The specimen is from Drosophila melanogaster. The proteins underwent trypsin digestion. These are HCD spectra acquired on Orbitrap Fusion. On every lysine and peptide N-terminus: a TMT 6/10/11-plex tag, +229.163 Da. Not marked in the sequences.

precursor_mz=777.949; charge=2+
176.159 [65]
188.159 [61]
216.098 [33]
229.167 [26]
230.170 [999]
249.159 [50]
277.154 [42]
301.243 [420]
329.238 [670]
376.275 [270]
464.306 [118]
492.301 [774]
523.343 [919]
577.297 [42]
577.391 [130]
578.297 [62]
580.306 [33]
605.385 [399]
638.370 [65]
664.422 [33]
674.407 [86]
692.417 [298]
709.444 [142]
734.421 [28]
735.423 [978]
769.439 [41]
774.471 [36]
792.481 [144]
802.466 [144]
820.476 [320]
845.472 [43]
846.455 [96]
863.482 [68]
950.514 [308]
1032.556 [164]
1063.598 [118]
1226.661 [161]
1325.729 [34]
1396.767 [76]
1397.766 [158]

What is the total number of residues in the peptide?
The peptide is 9 residues long.

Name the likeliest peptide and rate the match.
1) VYISQPDFK, probability 99%

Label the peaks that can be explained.
216.098: int(SQ), 230.170: cleaved tag, 249.159: int(YI-CO), 277.154: int(YI), 301.243: a1, 329.238: b1, 376.275: y1, 464.306: a2, 492.301: b2, 523.343: y2, 577.391: a3, 605.385: b3, 638.370: y3, 664.422: a4, 674.407: b4-H2O, 692.417: b4, 735.423: y4, 769.439: parent-NH3++, 792.481: a5, 802.466: b5-H2O, 820.476: b5, 845.472: y5-H2O, 846.455: y5-NH3, 863.482: y5, 950.514: y6, 1032.556: b7, 1063.598: y7, 1226.661: y8

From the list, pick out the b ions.
b1, b2, b3, b4, b5 and b7.

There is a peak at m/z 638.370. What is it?
Identity of m/z 638.370: y3 - the last 3 residues (DFK), charge 1+.

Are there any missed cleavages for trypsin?
No site was missed.

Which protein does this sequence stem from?
Neprilysin-like 18 (Nepl18, Q9VAS2), residues 196 to 204.